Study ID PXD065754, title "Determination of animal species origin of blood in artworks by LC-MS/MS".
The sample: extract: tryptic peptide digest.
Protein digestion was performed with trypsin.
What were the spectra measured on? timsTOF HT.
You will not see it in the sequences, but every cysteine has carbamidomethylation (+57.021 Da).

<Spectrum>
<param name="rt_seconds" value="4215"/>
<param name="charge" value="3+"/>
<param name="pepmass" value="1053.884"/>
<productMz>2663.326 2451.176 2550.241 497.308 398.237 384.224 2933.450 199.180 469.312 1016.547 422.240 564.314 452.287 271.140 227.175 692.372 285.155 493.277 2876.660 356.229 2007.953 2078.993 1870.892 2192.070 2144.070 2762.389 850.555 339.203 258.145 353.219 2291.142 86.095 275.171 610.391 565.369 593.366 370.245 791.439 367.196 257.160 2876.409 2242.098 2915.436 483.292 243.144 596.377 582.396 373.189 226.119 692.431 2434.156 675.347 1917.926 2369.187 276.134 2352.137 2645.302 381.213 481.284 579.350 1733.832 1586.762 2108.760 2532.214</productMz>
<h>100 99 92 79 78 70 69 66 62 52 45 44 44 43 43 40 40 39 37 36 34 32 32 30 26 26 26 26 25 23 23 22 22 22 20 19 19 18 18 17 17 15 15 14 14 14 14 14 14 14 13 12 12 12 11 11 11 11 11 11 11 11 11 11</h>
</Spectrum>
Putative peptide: LLGNVLVCVLAHHFGHDFNPQVQAAFQK
Estimated probability: 0.99
Mods: only the fixed ones
Chemical formula: C145H219N41O37S
Monoisotopic mass: 3158.6236 Da
Explained intensity: 82%
Bonds covered: 20 of 27
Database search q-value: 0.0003
Observed mass: 3158.630 Da
Order taken from the database: G15-N19, P20-Q21, Q27-K28
Fragment matches: 275.171 y2 | 422.240 y3 | 493.277 y4 | 564.314 y5 | 692.372 y6 | 791.439 y7 | 1016.547 y9 | 1586.762 y14 | 1733.832 y15 | 1870.892 y16 | 2007.953 y17 | 2078.993 y18 | 2192.070 y19 | 2291.142 y20 | 2451.176 y21 | 2550.241 y22 | 2663.326 y23 | 2762.389 y24 | 2876.409 y25 | 2933.450 y26 | 227.175 b2 | 398.237 b4 | 497.308 b5 | 610.391 b6 | 2144.070 b19 | 2369.187 b21 | 257.160 y2-18 | 258.145 y2-17 | 675.347 y6-17 | 2434.156 y21-17 | 2532.214 y22-18 | 2645.302 y23-18 | 2915.436 y26-18 | 381.213 b4-17 | 593.366 b6-17 | 692.431 b7-17 | 199.180 a2 | 370.245 a4 | 469.312 a5 | 582.396 a6 | 226.119 int. PQ | 271.140 int. GNV | 276.134 int. FQ | 285.155 int. LGN | 373.189 int. LVC | 384.224 int. LGNV | 86.095 immonium L/I